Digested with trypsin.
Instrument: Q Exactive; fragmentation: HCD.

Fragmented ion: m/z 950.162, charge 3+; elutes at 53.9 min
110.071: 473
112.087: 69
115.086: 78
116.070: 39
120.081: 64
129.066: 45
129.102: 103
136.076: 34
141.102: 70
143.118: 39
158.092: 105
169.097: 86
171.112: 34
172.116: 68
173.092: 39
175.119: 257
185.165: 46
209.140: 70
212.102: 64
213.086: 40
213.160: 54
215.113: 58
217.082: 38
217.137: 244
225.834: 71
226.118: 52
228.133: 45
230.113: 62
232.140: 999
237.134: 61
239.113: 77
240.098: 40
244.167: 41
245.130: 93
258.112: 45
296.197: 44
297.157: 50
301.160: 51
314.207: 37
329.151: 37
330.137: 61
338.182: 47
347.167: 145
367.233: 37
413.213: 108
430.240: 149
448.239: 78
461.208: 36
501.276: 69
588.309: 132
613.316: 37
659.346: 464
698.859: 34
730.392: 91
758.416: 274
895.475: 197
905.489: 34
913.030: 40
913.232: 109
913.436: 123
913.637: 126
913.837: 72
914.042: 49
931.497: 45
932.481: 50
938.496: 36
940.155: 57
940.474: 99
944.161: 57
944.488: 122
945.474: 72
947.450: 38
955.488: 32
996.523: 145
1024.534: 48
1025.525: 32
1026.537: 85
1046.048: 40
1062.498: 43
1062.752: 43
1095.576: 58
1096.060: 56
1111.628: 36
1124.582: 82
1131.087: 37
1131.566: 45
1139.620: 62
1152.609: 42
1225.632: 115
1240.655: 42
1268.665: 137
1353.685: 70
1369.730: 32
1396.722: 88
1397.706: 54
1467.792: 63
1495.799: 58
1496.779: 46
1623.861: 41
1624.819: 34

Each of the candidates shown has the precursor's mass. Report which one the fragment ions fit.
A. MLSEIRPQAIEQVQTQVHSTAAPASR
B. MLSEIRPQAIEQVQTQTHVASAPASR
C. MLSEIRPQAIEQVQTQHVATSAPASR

Option B. Counting the matched b and y ions gives 19 for A, 26 for B and 21 for C.

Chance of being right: 99%
Explained peaks:
| m/z | ion |
|---|---|
| 175.119 | y1 |
| 430.240 | y4 |
| 501.276 | y5 |
| 588.309 | y6 |
| 659.346 | y7 |
| 758.416 | y8 |
| 895.475 | y9 |
| 448.239 | y9++ |
| 996.523 | y10 |
| 1124.582 | y11 |
| 1225.632 | y12 |
| 613.316 | y12++ |
| 1353.685 | y13 |
| 245.130 | b2 |
| 461.208 | b4 |
| 730.392 | b6 |
| 1026.537 | b9 |
| 1139.620 | b10 |
| 1268.665 | b11 |
| 1396.722 | b12 |
| 698.859 | b12++ |
| 1495.799 | b13 |
| 1623.861 | b14 |
| 1046.048 | b18++ |
| 1095.576 | b19++ |
| 1131.087 | b20++ |
| 158.092 | y1-NH3 |
| 413.213 | y4-NH3 |
| 938.496 | y18-H2O++ |
| 217.137 | a2 |
| 1111.628 | a10 |
| 1467.792 | a13 |
| 944.161 | prec-H2O+++ |
| 944.488 | prec-NH3+++ |
| 141.102 | AP-CO internal |
| 143.118 | VA-CO internal |
| 169.097 | AP internal |
| 171.112 | VA internal |
| 209.140 | HV-CO internal |
| 212.102 | QT-H2O internal |
| 217.082 | SE internal |
| 226.118 | PQ internal |
| 228.133 | QV internal |
| 230.113 | QT internal |
| 237.134 | HV internal |
| 239.113 | TH internal |
| 297.157 | PQA internal |
| 338.182 | THV internal |
| 110.071 | imm H |
| 112.087 | imm R-NH3 |